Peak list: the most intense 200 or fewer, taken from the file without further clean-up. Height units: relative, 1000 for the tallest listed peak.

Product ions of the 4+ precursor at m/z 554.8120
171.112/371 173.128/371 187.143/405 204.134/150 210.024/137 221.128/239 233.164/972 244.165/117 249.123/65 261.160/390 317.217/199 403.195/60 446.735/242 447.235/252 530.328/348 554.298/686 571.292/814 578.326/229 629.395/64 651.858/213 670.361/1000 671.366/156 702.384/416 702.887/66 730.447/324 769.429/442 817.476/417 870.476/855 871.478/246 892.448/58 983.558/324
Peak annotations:
  204.134 y2 +GK
  317.217 y3 +L
  530.328 y5 +NV
  629.395 y6 +V
  730.447 y7 +T
  817.476 y8 +S
  171.112 b2 +AV
Top hit: AVEGLFNVKVENVSTVNVLGK
Match probability: 90%
Elemental formula: C99H166N26O31
Matched intensity: 18%
Cleavages seen: 7 of 20
Protein match: Large ribosomal subunit protein uL23 (rplW, Q88QN3)
Residues: 45-65
Species: Pseudomonas putida
Observed mass: 2215.219 Da

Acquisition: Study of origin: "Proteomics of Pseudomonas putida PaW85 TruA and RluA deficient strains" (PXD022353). The specimen is from Pseudomonas putida KT2440. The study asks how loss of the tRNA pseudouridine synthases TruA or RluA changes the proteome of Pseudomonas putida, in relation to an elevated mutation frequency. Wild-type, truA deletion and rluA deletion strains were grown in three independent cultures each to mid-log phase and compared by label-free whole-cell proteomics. Sample details: strain: PaW85 (KT2440 isogenic); material: whole cells; genotype: truA deletion; medium: M9 glucose + casamino acids; time: mid-log phase. The sample was digested using trypsin. The experiment used LTQ Orbitrap XL as its mass spectrometer.